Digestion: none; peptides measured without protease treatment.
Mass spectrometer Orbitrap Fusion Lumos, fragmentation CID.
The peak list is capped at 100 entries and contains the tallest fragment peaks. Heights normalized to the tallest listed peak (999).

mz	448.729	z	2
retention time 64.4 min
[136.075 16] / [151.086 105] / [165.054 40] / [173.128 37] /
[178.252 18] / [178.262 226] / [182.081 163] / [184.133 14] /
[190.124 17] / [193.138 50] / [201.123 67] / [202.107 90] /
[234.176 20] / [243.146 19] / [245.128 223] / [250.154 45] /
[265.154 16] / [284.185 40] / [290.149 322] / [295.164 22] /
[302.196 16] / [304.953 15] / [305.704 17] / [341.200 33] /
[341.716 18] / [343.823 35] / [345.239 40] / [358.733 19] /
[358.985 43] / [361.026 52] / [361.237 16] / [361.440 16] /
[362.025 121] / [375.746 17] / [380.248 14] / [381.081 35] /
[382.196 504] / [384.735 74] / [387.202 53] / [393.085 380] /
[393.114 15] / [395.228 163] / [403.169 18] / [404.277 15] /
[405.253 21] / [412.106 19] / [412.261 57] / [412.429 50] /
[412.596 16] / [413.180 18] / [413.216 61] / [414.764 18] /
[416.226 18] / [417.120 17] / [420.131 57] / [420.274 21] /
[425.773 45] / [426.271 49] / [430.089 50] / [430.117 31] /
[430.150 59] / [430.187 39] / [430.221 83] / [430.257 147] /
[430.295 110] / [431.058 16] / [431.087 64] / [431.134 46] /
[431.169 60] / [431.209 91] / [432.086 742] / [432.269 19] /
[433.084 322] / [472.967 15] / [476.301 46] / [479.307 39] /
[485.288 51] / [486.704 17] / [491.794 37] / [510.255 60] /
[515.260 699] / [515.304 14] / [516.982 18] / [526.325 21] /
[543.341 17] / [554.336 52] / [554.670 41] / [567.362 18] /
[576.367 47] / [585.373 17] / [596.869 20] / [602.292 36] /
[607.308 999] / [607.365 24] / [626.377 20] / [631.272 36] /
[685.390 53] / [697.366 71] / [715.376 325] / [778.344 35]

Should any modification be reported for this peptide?
No modifications to list.

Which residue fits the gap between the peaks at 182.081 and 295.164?
The separation is 113.083, consistent with leucine or isoleucine (L/I) at residue mass 113.084.

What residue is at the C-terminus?
Y = tyrosine.

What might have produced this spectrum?
AAFPGASLY - 99%

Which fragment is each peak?
136.075 (Imm-Y), 182.081 (y_1), 290.149 (b_3), 295.164 (y_2), 382.196 (y_3), 387.202 (b_4), 510.255 (y_5), 515.260 (b_6), 602.292 (b_7), 607.308 (y_6), 697.366 (b_8-18), 715.376 (b_8)

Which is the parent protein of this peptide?
DAZ-associated protein 2 (DAZAP2, Q15038), residues 63 to 71.